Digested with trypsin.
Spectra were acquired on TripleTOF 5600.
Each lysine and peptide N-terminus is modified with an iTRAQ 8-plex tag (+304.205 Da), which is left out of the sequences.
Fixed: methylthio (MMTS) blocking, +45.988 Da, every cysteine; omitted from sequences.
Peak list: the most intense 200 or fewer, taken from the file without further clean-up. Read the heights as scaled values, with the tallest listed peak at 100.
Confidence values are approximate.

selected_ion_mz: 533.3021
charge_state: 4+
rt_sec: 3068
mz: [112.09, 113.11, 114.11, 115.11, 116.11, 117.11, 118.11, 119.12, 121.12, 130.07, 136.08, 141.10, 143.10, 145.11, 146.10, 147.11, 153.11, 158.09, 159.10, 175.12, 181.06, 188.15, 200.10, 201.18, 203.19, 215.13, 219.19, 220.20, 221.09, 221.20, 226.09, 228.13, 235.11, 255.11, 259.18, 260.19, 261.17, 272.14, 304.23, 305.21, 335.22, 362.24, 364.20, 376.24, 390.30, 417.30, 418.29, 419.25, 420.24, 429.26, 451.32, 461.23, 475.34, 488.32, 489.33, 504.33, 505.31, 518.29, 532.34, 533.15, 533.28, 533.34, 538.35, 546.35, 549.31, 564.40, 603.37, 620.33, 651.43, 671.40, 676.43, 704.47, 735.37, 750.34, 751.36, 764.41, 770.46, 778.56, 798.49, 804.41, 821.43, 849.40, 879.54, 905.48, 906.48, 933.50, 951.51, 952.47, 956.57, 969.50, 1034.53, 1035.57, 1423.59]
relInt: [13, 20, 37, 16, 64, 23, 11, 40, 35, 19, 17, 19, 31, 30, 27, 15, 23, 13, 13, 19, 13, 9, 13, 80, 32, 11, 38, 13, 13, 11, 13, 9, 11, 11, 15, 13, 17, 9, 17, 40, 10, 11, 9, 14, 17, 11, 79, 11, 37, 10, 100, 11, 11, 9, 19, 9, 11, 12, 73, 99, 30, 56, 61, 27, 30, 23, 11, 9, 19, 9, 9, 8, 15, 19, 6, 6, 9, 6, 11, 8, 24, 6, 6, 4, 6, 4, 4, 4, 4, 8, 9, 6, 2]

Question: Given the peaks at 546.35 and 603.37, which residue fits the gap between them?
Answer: The difference is 57.02, which corresponds to glycine (G), residue mass 57.02.

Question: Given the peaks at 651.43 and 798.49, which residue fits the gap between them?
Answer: The observed gap, 147.06, agrees with the residue mass of phenylalanine (F), 147.07.

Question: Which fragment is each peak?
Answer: 451.32: y1+ +K, 538.35: y2+ +S, 651.43: y3+ +L, 798.49: y4+ +F, 764.41: y11++, 821.43: y13++ +GG, 418.29: b1+ +I, 489.33: b2+ +A, 546.35: b3+ +G, 603.37: b4+ +G, 905.48: b7+ +TSN, 1034.53: b8+ +E, 390.30: a1+, 305.21: cleaved tag, 113.11: reporter ion, 114.11: reporter ion, 115.11: reporter ion, 116.11: reporter ion, 117.11: reporter ion, 118.11: reporter ion, 119.12: reporter ion, 121.12: reporter ion

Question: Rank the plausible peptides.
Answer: IAGGTSNEVAQFLSK [probable]

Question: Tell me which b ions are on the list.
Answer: b1, b2, b3, b4, b7 and b8.

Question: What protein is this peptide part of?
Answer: Epithelial splicing regulatory protein 1 (ESRP1, Q6NXG1), residues 308 to 322.

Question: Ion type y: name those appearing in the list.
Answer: y1, y2, y3, y4, y11 and y13.

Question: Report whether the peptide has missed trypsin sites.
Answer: None.